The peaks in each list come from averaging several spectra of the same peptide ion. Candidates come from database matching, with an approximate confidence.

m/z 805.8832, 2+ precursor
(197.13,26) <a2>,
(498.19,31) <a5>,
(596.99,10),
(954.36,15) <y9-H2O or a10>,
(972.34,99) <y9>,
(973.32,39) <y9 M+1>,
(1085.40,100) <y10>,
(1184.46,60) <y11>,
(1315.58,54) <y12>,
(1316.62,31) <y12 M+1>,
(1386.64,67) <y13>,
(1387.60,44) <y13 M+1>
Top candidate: SHAMVLAASNEDHTK
Certainty: high, 90%
Chemical formula: C66H107N21O24S
Explained intensity: 98%
Bonds covered: 5 of 14

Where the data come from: Organism(s): Zea mays. These are HCD spectra. Low-resolution MS/MS; allow 0.5 m/z on fragment masses.